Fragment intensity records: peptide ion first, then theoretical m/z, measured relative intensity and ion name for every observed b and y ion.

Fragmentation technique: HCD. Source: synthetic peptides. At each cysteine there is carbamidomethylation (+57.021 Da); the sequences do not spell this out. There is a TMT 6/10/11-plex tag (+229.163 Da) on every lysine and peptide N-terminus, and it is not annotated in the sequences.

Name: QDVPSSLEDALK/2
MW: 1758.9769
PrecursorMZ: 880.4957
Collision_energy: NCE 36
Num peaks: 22
358.229 13 b1+
376.276 39 y1+
473.256 100 b2+
489.360 10 y2+
560.397 40 y3+
572.324 51 b3+
669.377 2 b4+
675.424 10 y4+
756.409 3 b5+
804.466 6 y5+
843.441 5 b6+
917.551 4 y6+
956.525 3 b7+
1004.583 4 y7+
1085.568 3 b8+
1091.615 4 y8+
1188.667 46 y9+
1200.595 17 b9+
1271.632 6 b10+
1287.736 13 y10+
1384.716 5 b11+
1402.763 8 y11+

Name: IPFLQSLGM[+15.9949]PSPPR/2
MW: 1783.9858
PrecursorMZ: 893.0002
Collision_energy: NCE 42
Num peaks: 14
175.119 18 y1+
272.172 5 y2+
343.254 100 b1+
369.224 39 y3+
440.307 5 b2+
456.257 3 y4+
553.309 27 y5+
587.375 13 b3+
700.460 8 b4+
757.366 1 y7+
828.518 5 b5+
915.550 5 b6+
957.482 1 y9+
1028.634 2 b7+

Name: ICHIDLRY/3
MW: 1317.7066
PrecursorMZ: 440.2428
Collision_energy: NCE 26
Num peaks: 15
182.081 6 y1+
320.676 49 b3++
338.182 6 y2+
340.192 2 y5++
343.254 13 b1+
377.218 9 b4++
408.722 8 y6++
434.731 30 b5++
451.266 64 y3+
488.737 4 y7++
503.285 49 b2+
566.293 100 y4+
640.344 60 b3+
679.377 54 y5+
816.436 5 y6+

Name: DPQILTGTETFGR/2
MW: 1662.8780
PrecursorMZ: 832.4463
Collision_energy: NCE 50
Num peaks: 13
175.119 32 y1+
232.140 10 y2+
345.197 100 b1+
379.209 8 y3+
442.250 13 b2+
480.257 11 y4+
570.308 55 b3+
609.299 2 y5+
683.393 15 b4+
767.368 2 y7+
796.477 3 b5+
868.416 2 y8+
981.500 1 y9+

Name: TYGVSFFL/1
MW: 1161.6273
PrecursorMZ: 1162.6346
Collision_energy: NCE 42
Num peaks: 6
279.170 4 y2+
331.218 99 b1+
494.281 53 b2+
551.303 100 b3+
650.371 26 b4+
737.403 14 b5+

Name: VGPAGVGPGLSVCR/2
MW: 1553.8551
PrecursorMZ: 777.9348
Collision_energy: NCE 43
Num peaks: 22
175.119 91 y1+
329.239 100 b1+
335.150 24 y2+
386.260 65 b2+
434.218 13 y3+
521.250 19 y4+
554.350 30 b4+
611.371 71 b5+
634.334 7 y5+
691.356 8 y6+
710.440 35 b6+
767.461 42 b7+
788.408 21 y7+
845.430 27 y8+
921.536 18 b9+
944.498 5 y9+
1001.520 15 y10+
1034.620 4 b10+
1072.557 4 y11+
1121.652 3 b11+
1169.609 12 y12+
1226.631 25 y13+

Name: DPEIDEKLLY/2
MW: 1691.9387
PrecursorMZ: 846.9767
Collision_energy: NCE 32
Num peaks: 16
182.081 1 y1+
295.165 1 y2+
345.197 100 b1+
571.292 17 b3+
643.356 36 b7++
674.882 10 y9++
684.377 10 b4+
699.898 67 b8++
756.440 86 b9++
799.404 42 b5+
894.550 43 y5+
928.446 14 b6+
1009.577 16 y6+
1122.661 13 y7+
1251.703 3 y8+
1348.756 96 y9+

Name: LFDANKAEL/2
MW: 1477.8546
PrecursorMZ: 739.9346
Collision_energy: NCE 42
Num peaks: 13
343.254 92 b1+
490.323 24 b2+
574.347 17 b6++
605.350 100 b3+
609.866 9 b7++
674.387 7 b8++
676.387 19 b4+
689.440 13 y4+
790.430 20 b5+
803.482 10 y5+
874.520 27 y6+
989.547 15 y7+
1136.615 14 y8+

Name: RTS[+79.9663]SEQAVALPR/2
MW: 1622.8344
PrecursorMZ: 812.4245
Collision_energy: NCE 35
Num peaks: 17
175.119 82 y1+
272.172 100 y2+
385.256 29 y3+
386.271 63 b1+
456.293 47 y4+
487.319 11 b2+
499.729 16 b6++
535.247 42 b7++
555.361 20 y5+
584.782 41 b8++
620.300 37 b9++
626.398 32 y6+
676.842 11 b10++
725.369 12 b11++
883.500 18 y8+
970.532 83 y9+
1239.593 15 b9+

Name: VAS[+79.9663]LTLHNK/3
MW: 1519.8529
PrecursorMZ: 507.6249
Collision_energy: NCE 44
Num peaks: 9
314.192 38 y3++
329.239 26 b1+
370.734 2 y4++
376.276 40 y1+
400.276 18 b2+
490.319 100 y2+
627.378 26 y3+
740.462 3 y4+
841.509 2 y5+

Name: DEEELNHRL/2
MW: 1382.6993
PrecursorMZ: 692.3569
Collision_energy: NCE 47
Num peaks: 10
288.203 24 y2+
345.197 65 b1+
425.262 16 y3+
474.240 41 b2+
539.305 22 y4+
603.282 60 b3+
652.389 15 y5+
732.325 100 b4+
845.409 31 b5+
959.452 22 b6+

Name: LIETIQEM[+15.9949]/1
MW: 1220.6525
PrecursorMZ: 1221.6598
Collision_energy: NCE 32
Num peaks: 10
166.053 3 y1+
295.096 1 y2+
343.254 41 b1+
423.154 2 y3+
456.338 42 b2+
585.381 68 b3+
686.429 100 b4+
799.513 64 b5+
927.571 63 b6+
1056.614 45 b7+